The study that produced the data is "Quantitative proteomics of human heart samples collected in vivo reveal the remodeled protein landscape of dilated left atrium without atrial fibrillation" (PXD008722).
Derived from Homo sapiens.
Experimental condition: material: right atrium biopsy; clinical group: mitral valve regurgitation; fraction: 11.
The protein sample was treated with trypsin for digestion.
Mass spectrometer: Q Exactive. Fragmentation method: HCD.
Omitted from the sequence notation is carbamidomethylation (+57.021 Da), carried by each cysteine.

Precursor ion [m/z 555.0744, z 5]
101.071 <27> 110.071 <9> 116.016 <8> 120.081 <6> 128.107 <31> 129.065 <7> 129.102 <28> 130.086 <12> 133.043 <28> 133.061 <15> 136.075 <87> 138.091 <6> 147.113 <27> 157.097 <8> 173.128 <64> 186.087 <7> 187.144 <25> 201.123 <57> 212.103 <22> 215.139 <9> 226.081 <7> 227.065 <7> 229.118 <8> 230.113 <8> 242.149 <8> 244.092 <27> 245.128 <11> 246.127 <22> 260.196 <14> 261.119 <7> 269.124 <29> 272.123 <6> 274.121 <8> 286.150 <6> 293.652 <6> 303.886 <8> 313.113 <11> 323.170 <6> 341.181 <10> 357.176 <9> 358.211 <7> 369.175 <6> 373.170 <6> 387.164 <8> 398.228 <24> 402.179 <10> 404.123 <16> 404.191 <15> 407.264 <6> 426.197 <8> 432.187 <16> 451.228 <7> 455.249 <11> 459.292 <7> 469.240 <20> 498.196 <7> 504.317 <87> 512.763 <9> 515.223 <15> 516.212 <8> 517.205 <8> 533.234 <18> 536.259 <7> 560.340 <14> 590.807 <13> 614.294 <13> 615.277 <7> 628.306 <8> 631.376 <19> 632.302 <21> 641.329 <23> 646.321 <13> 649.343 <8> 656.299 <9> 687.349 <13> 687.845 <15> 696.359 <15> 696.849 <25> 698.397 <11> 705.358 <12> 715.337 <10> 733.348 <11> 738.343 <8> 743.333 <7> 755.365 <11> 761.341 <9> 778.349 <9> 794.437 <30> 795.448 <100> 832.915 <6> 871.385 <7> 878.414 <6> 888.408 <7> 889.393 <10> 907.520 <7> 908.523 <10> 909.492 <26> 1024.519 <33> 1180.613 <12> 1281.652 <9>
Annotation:
- 147.113: y1 +K
- 260.196: y2 +I
- 407.264: y3 +F
- 504.317: y4 +P
- 698.397: y6 +GH
- 795.448: y7 +P
- 398.228: y7++
- 909.492: y8 +N
- 455.249: y8++
- 1024.519: y9 +D
- 512.763: y9++
- 1180.613: y11 +GV
- 590.807: y11++
- 1281.652: y12 +T
- 641.329: y12++
- 705.358: y13++ +Q
- 201.123: b2 +VT
- 469.240: b5 +PNG
- 632.302: b6 +Y
- 733.348: b7 +T
- 129.102: y1-H2O
- 130.086: y1-NH3
- 696.359: y13-H2O++
- 696.849: y13-NH3++
- 832.915: y15-H2O++
- 451.228: b5-H2O
- 614.294: b6-H2O
- 615.277: b6-NH3
- 715.337: b7-H2O
- 173.128: a2
- 157.097: int(GV)
- 187.144: int(TL-CO)
- 212.103: int(PN)
- 215.139: int(TL)
- 229.118: int(LD)
- 230.113: int(QT)
- 242.149: int(IQ)
- 244.092: int(DQ)
- 245.128: int(PF)
- 246.127: int(CI-CO)
- 269.124: int(PNG)
- 272.123: int(GVD)
- 274.121: int(CI)
- 357.176: int(LDQ)
- 358.211: int(PFI)
- 373.170: int(TGVD)
- 402.179: int(QCI)
- 404.123: int(DQC)
- 426.197: int(VDNP)
- 432.187: int(PNGY)
- 517.205: int(LDQC)
- 533.234: int(PNGYT)
- 536.259: int(PGHPF)
- 646.321: int(PNGYTL)
- 649.343: int(PGHPFI)
- 101.071: imm Q
- 110.071: imm H
- 120.081: imm F
- 133.043: imm C(cam)
- 136.075: imm Y
Sequence: VTPNGYTLDQCIQTGVDNPGHPFIK
Conf.: 99%
Modifications: only the fixed ones
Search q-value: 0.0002
Protein: Creatine kinase S-type, mitochondrial (CKMT2, P17540)
Protein positions: 80-104
Neutral mass: 2770.336 Da
Residues the ladder does not order: V1-T2, P3-G5, L8-I12, G15-V16, G20-H21